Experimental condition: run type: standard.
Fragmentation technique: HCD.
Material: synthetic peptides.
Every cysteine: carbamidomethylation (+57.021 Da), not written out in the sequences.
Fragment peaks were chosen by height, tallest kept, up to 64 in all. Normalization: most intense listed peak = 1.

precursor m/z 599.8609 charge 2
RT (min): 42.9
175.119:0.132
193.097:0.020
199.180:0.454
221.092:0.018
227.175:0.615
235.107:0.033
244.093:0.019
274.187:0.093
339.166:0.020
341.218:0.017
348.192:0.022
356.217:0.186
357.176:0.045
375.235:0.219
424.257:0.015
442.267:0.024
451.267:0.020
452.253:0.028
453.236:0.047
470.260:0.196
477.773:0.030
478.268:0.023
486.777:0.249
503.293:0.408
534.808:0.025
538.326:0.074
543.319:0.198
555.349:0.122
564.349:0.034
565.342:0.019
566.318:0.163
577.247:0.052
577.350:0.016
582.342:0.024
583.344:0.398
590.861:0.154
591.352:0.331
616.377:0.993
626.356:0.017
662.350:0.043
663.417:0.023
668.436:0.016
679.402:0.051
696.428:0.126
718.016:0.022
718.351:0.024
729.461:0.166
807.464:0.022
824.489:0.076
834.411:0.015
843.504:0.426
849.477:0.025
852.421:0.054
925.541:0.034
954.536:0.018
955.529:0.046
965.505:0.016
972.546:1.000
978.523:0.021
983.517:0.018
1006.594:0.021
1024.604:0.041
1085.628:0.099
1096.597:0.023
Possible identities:
  ILENIIQTVR [almost certain]
Elemental formula: C53H95N15O16 | Theoretical neutral mass: 1197.7081 Da | Bond coverage: 9 of 9 | Residues the ladder does not order: none
Ions assigned: 175.12 y1; 274.19 y2; 375.24 y3; 503.29 y4; 616.38 y5; 729.46 y6; 843.50 y7; 972.55 y8; 486.78 y8^2; 1085.63 y9; 543.32 y9^2; 227.18 b2; 356.22 b3; 470.26 b4; 583.34 b5; 696.43 b6; 824.49 b7; 925.54 b8; 1024.60 b9; 954.54 y8-18; 955.53 y8-17; 477.77 y8-18^2; 478.27 y8-17^2; 534.81 y9-17^2; 452.25 b4-18; 453.24 b4-17; 566.32 b5-17; 679.40 b6-17; 807.46 b7-17; 1006.59 b9-18; 199.18 a2; 442.27 a4; 555.35 a5; 668.44 a6; 590.86 precursor-18^2; 591.35 precursor-17^2; 244.09 int EN; 339.17 int LEN-18; 341.22 int NII; 357.18 int LEN
Probable co-eluting peptide: GYEDAVLYLR (2+), giving 221.09 b2; 451.27 y3; 564.35 y4; 663.42 y5; 849.48 y7; 978.52 y8